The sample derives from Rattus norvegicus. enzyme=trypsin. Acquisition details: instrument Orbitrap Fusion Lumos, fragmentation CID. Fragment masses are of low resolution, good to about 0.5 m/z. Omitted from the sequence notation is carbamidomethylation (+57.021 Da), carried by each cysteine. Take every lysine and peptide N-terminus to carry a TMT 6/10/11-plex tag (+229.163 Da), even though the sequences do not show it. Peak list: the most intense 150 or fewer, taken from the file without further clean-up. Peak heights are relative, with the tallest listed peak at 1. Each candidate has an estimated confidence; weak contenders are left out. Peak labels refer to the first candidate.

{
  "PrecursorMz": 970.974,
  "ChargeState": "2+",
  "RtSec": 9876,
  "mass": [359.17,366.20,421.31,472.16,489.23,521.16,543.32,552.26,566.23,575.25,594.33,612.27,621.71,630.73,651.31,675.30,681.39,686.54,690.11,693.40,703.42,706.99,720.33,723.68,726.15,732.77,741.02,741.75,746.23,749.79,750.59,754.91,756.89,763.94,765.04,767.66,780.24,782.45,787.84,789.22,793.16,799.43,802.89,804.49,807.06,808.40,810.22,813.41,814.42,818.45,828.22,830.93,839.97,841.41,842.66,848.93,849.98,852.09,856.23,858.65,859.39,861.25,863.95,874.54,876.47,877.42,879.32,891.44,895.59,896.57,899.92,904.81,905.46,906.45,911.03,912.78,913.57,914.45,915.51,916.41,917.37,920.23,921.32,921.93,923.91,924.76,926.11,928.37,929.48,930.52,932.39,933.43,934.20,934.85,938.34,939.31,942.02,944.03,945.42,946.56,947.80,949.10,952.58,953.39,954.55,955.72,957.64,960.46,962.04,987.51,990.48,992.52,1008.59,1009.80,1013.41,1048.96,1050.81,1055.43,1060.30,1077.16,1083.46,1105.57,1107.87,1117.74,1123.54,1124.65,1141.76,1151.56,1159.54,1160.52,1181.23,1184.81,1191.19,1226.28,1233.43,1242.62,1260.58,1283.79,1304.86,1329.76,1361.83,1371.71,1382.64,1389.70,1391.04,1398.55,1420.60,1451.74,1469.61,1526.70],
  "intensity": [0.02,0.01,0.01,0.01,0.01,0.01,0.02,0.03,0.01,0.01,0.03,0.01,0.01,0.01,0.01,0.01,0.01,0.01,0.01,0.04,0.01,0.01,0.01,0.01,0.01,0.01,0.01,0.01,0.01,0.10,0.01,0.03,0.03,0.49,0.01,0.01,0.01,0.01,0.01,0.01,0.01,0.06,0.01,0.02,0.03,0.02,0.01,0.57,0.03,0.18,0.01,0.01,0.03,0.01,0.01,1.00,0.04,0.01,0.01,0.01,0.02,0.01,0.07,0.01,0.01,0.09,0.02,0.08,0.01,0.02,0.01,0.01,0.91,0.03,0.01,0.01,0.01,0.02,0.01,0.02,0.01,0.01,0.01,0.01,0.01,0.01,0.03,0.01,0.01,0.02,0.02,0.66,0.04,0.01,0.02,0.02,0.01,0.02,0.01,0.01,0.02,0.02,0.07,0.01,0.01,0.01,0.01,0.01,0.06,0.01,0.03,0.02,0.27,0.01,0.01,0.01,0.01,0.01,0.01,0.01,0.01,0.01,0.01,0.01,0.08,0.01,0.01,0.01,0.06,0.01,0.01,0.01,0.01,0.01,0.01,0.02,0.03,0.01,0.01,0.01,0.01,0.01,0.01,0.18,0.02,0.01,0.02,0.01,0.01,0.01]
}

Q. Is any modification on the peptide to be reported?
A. No, none.

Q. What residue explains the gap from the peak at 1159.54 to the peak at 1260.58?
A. Gap 101.04: threonine (T), residue mass 101.05.

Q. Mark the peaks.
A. 552.26 is y5 | 1008.59 is y9 | 1123.54 is y10 +D | 543.32 is b3 +ELA | 818.45 is b5 +CD | 933.43 is b6 +D | 1159.54 is b8 +PE | 1260.58 is b9 +T | 1389.70 is b10 +E | 763.94 is b11²⁺ +H | 813.41 is b12²⁺ +V | 848.93 is b13²⁺ +A | 990.48 is y9-H2O | 905.46 is a6 or b14²⁺ | 962.04 is prec-H2O²⁺ | 1124.65 is y10 isotope | 1160.52 is b8 isotope

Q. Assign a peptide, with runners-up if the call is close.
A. ELACDDPETEHVALI
How sure: almost certain

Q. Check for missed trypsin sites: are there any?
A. The peptide contains none.